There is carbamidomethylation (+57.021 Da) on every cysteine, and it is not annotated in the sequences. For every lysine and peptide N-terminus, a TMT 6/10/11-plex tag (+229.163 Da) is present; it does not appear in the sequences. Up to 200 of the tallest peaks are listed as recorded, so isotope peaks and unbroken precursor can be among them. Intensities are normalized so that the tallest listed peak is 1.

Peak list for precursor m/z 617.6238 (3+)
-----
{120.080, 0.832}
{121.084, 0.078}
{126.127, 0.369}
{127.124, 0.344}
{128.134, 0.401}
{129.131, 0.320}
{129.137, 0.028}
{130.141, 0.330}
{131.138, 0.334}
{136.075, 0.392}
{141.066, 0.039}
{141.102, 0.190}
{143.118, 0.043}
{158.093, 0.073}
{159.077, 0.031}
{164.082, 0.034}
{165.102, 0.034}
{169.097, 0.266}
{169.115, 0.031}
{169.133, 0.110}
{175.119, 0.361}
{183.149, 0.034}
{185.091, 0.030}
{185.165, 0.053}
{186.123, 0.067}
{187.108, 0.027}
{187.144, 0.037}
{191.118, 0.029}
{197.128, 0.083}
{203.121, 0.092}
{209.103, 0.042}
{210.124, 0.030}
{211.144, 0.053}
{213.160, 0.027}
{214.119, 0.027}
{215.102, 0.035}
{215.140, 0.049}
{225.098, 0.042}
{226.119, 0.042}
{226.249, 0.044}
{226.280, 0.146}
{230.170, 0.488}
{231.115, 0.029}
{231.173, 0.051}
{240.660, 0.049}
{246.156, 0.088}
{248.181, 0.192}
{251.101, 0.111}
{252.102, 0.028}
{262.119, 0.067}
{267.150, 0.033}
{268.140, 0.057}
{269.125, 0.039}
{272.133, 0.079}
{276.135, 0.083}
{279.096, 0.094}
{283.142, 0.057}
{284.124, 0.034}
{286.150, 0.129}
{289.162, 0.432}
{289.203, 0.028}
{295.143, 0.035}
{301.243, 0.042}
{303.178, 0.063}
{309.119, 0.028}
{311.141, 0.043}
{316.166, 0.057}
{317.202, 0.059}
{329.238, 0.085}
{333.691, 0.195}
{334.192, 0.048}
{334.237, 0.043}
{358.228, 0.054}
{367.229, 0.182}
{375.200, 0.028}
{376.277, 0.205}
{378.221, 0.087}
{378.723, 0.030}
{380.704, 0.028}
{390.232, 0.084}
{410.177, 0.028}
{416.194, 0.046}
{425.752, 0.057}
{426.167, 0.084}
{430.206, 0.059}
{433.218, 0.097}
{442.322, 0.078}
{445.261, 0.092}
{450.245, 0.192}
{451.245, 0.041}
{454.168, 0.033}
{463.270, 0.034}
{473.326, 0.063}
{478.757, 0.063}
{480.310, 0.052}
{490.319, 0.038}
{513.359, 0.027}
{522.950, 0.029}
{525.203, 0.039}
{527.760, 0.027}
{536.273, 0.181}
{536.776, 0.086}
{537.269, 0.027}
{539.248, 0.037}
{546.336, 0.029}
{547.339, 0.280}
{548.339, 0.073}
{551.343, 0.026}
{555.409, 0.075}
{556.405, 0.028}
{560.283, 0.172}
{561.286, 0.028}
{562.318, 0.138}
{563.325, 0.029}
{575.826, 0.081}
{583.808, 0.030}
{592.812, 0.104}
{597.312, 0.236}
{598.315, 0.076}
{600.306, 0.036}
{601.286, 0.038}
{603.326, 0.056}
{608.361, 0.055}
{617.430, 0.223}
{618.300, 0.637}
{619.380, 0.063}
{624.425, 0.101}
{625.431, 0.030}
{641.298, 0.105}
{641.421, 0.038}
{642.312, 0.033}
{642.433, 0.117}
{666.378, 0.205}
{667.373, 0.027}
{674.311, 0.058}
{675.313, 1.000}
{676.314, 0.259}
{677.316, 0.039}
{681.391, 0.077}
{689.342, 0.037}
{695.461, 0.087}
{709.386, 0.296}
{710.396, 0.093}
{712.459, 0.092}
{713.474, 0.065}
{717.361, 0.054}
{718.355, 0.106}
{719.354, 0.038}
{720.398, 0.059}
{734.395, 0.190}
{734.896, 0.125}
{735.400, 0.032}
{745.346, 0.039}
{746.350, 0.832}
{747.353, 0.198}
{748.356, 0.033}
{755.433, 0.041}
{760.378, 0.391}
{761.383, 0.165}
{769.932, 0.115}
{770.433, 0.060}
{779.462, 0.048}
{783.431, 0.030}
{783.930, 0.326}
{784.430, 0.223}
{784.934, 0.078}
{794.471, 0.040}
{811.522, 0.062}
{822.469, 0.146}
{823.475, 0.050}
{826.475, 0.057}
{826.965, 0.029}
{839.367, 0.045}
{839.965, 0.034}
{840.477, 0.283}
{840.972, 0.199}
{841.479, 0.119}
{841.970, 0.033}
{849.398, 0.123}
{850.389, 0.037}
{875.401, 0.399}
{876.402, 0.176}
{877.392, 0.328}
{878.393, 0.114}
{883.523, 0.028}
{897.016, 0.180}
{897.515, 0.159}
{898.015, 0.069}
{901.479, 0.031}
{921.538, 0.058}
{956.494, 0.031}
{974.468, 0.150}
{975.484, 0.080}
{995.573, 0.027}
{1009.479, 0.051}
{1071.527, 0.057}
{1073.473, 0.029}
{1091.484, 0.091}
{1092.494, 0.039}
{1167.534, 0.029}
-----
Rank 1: SQDDAMVDYFFQR (99%)
Mods: only the fixed ones | Calculated mass: 1849.8508 Da | Mass error: -0.7 ppm | Intensity explained: 45% | Bonds covered: 12 of 12 | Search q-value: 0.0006 | Protein's organism: Homo sapiens | Measured neutral mass: 1849.850 Da | Residues the ladder does not order: none
Fragment annotation: 175.12 y1, 303.18 y2, 450.25 y3, 597.31 y4, 760.38 y5, 875.40 y6, 974.47 y7, 317.20 b1, 445.26 b2, 560.28 b3, 675.31 b4, 746.35 b5, 877.39 b6, 1091.48 b8, 158.09 y1-17, 286.15 y2-17, 433.22 y3-17, 1073.47 b8-18, 289.20 a1, 718.36 a5, 849.40 a6, 426.17 int DYF, 120.08 immonium F, 136.08 immonium Y, 230.17 whole tag, 126.13 tag reporter, 127.12 tag reporter, 128.13 tag reporter, 129.13 tag reporter, 129.14 tag reporter, 130.14 tag reporter, 131.14 tag reporter, 121.08 immonium F isotope, 231.17 whole tag isotope, 451.25 y3 isotope, 561.29 b3 isotope, 598.32 y4 isotope, 676.31 b4 isotope, 677.32 b4 2nd isotope, 719.35 a5 isotope, 747.35 b5 isotope, 748.36 b5 2nd isotope, 761.38 y5 isotope, 876.40 y6 isotope, 878.39 b6 isotope, 1092.49 b8 isotope

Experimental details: Source species: Homo sapiens. Protease: trypsin. Instrument = Orbitrap Fusion; fragmentation = HCD.